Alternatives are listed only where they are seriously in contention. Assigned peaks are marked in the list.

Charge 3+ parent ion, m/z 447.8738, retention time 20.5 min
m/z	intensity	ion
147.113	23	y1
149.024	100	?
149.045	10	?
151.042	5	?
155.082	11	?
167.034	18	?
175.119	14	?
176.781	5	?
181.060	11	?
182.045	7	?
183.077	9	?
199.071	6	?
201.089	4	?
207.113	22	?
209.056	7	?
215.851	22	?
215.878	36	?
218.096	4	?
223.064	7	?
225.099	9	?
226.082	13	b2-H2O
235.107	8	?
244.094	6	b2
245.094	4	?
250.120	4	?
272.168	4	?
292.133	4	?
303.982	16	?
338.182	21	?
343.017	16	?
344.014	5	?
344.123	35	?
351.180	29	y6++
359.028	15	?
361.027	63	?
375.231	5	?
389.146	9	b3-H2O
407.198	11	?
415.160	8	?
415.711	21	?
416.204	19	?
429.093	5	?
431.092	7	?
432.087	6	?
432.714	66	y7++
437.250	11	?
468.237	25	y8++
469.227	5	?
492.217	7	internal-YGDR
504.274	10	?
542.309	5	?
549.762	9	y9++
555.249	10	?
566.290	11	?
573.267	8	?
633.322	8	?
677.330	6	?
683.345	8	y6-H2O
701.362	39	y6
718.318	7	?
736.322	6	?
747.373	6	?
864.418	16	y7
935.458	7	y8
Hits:
1. ENYAYGDRPEK | very high
Modified residues: none
Elemental formula: C58H84N16O21
Intensity explained: 27%
Cleavages seen: 5 of 10
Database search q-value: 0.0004
Protein's organism: Bos taurus
Observed mass: 1340.600 Da
Order not shown by the fragments: E1-N2, G6-E10

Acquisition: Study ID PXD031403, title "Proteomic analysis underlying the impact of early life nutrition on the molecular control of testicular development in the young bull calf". Taxon: Bos taurus. Conditions of this sample: material: testes parenchyma. Proteolytic enzyme: trypsin. The spectra come from Q Exactive, and fragmentation was by HCD.